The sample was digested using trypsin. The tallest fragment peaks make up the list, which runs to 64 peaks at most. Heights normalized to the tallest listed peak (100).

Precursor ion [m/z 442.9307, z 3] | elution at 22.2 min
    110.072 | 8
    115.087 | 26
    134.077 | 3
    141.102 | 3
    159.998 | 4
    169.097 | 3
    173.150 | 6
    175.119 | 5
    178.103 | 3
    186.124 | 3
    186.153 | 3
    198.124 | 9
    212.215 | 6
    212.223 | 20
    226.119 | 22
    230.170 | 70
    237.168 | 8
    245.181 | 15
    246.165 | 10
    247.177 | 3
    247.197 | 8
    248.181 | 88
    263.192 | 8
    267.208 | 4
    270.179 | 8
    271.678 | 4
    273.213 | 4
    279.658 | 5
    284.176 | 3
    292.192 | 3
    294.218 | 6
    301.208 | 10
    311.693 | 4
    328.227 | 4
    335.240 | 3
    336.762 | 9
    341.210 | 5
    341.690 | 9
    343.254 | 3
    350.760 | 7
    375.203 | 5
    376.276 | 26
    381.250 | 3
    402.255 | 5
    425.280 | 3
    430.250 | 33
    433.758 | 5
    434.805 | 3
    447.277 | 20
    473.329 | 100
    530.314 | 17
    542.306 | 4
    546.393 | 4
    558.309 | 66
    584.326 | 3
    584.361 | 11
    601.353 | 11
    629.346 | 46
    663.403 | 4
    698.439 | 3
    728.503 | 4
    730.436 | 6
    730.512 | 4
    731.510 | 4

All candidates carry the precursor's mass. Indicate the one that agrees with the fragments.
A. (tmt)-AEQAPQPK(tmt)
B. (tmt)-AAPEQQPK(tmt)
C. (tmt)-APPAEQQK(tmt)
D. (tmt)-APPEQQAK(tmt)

Best fit: A
Match counts for b and y ions: 8 for A, 4 for B, 2 for C and 2 for D.

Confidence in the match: 99%
Ions assigned: 376.276 = y(1) | 473.329 = y(2) | 237.168 = y(2)(2+) | 698.439 = y(4) | 301.208 = b(1) | 430.250 = b(2) | 558.309 = b(3) | 629.346 = b(4) | 584.361 = y(3)-NH3 | 341.210 = y(4)-NH3(2+) | 273.213 = a(1) | 402.255 = a(2) | 530.314 = a(3) | 601.353 = a(4) | 141.102 = int AP-CO | 169.097 = int AP | 198.124 = int PQ-CO | 226.119 = int PQ | 230.170 = cleaved tag